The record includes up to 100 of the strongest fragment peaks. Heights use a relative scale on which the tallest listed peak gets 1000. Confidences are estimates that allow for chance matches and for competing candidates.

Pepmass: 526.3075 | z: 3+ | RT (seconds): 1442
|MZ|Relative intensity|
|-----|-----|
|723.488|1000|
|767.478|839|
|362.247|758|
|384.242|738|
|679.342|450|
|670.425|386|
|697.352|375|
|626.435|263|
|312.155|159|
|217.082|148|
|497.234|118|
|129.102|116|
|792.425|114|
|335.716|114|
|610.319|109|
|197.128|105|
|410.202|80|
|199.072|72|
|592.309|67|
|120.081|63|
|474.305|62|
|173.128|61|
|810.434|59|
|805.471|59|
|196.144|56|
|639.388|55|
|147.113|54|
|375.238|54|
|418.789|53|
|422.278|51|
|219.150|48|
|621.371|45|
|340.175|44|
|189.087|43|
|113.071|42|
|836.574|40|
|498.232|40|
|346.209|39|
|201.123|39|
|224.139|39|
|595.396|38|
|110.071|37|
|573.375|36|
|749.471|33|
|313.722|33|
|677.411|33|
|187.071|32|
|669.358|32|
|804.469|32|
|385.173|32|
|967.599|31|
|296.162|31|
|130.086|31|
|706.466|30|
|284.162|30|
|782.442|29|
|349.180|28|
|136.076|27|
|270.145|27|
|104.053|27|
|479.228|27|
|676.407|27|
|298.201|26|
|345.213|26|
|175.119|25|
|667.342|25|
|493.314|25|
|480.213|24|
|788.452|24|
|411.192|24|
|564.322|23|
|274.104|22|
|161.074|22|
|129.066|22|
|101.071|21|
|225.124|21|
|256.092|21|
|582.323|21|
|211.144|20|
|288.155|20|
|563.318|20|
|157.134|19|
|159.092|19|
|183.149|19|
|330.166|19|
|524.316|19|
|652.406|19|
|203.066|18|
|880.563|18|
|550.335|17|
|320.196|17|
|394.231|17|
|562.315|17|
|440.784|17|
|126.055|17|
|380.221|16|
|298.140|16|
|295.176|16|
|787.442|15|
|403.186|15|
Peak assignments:
  101.071 a(1)
  129.066 int AG
  129.102 y(1)-H2O
  130.086 y(1)-NH3
  147.113 y(1)
  183.149 int IP-CO
  187.071 int AD
  197.128 int PV
  201.123 y(2)-NH3
  211.144 int IP
  224.139 b(2)-H2O
  225.124 b(2)-NH3
  256.092 int ADS[-18.0106]
  270.145 int S[-18.0106]LS
  295.176 b(3)-H2O
  296.162 b(3)-NH3
  298.140 int DS[-18.0106]L
  335.716 y(7)++
  346.209 y(4)
  384.242 y(8)++
  385.173 int DS[-18.0106]LS
  410.202 b(4)-H2O
  411.192 b(4)-NH3
  422.278 int PPVK
  440.784 y(9)++
  474.305 y(5)
  479.228 b(5)-H2O
  480.213 b(5)-NH3
  493.314 int PPVKA
  497.234 b(5)
  524.316 int PVKAGA
  550.335 int PPVKAG
  573.375 y(6)
  582.323 a(6)
  592.309 b(6)-H2O
  610.319 b(6)
  669.358 a(7)
  670.425 y(7)
  679.342 b(7)-H2O
  697.352 b(7)
  767.478 y(8)
  782.442 a(8)
  792.425 b(8)-H2O
  810.434 b(8)
  880.563 y(9)
  967.599 y(10)
Match: QIADS[-18.0106]LSIPPVKAGAK
Estimated confidence: more likely than not
Other candidates: QIAD[-18.0106]SLSIPPVKAGAK (less likely)
Protein match: Beta-hexosaminidase Amuc_2136 (Amuc_2136, B2UPR7); Residues: 24-39; Measured neutral mass: 1575.901 Da

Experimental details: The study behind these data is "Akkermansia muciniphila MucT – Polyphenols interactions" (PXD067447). Origin (species): Akkermansia muciniphila ATCC BAA-835. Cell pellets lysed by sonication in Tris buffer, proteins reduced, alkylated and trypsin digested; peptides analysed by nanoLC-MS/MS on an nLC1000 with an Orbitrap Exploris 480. The proteins had been digested by trypsin. Acquired on Orbitrap Exploris 480 with HCD.